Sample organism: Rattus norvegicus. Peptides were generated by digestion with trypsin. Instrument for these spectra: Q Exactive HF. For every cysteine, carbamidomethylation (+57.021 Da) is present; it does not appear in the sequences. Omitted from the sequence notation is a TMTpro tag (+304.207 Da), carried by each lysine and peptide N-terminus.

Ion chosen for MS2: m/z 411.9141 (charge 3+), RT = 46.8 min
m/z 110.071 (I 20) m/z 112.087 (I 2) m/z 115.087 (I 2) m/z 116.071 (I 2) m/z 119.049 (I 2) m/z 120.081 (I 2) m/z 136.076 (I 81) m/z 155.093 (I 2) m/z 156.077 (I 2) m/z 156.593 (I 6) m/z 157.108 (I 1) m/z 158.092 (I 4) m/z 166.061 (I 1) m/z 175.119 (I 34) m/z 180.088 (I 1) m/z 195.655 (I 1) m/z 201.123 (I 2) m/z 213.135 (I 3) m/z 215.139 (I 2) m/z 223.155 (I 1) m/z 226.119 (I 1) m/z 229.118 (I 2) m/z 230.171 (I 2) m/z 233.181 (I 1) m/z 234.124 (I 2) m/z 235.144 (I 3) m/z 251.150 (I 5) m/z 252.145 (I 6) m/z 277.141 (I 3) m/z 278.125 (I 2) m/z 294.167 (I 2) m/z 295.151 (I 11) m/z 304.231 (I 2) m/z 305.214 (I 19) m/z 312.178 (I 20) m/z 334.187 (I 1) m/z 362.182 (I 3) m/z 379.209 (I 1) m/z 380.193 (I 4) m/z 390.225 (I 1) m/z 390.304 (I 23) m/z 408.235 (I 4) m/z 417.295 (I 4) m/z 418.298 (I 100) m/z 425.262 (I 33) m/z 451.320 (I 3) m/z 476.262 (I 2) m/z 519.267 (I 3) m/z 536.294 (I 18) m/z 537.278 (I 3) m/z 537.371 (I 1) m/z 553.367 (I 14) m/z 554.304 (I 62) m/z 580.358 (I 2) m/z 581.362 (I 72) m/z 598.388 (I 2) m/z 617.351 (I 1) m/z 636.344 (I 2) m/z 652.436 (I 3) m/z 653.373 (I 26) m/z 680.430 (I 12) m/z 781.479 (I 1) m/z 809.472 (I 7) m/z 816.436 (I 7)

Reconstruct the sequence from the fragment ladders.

At charge 3+, a precursor m/z of 411.9141 gives a neutral mass of 1232.720 Da.

y series | from C-terminus | start H2O + H+ (19.018):
y1 175.119: +156.101 = R
y2 312.178: +137.059 = H
y3 425.262: +113.084 = L/I
y4 554.304: +129.042 = E
y5 653.373: +99.069 = V
y6 816.436: +163.063 = Y
Last y ion to whole peptide (MH+): 417.29 = L/I with the terminal +304.21

Here is the b series, read from the N-terminus and starting from a proton (1.007):
b1 418.298: +417.291 = L/I with the terminal +304.21
b2 581.362: +163.064 = Y
b3 680.430: +99.068 = V
b4 809.472: +129.042 = E
End of the b ladder to MH+ - H2O: 406.25 = unidentified residues

The matched peptide is LYVELHR, calculated mass 1232.720 Da. The mass differences alone cannot distinguish L from I.

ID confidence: high
Fragment matches: y1 175.119; y2 312.178; y2^2 156.593; y3 425.262; y3^2 213.135; y4 554.304; y5 653.373; y6 816.436; b1 418.298; b2 581.362; b3 680.430; b4 809.472; y1-H2O 157.108; y1-NH3 158.092; y2-H2O 294.167; y2-NH3 295.151; y3-NH3 408.235; y4-H2O 536.294; y4-NH3 537.278; y5-NH3 636.344; a1 390.304; a2 553.367; a3 652.436; a4 781.479; internal VE-CO 201.123; internal LH-CO 223.155; internal VE 229.118; internal LH 251.150; internal ELH-H2O 362.182; internal ELH 380.193; imm H 110.071; imm R-NH3 112.087; imm Y 136.076; cleaved tag 305.214